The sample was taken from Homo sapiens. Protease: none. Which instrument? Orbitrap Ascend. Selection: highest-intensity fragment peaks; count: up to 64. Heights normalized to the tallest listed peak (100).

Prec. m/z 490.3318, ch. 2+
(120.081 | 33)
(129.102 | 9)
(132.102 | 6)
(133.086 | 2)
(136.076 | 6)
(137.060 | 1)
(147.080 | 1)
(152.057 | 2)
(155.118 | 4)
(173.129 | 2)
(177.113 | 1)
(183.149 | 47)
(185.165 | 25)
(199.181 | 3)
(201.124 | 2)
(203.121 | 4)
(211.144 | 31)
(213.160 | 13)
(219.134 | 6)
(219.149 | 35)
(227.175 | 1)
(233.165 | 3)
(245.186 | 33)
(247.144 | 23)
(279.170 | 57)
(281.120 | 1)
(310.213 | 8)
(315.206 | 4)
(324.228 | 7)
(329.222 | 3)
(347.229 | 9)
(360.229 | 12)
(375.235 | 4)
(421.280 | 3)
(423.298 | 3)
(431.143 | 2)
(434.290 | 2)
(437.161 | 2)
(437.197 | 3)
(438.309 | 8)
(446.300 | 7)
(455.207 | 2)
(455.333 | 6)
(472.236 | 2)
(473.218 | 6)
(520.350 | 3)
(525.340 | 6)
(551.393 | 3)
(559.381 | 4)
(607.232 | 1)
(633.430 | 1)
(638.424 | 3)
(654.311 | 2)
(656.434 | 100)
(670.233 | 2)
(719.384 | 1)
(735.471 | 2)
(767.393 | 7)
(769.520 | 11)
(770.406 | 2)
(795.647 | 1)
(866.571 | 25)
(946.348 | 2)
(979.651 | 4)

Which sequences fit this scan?
IPLPLVKSL
Estimated probability: 0.99

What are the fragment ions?
y1 132.102
y2 219.134
y3 347.229
y4 446.300
y5 559.381
y6 656.434
y7 769.520
y8 866.571
b2 211.144
b3 324.228
b4 421.280
b6 633.430
y2-H2O 201.124
y3-H2O 329.222
y6-H2O 638.424
a2 183.149
prec 979.651
internal-LV-CO 185.165
internal-LV 213.160
internal-PLV 310.213
internal-LPLV 423.298
internal-PLVK 438.309
internal-PLPLV 520.350
internal-PLVKS 525.340

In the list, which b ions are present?
b2, b3, b4 and b6.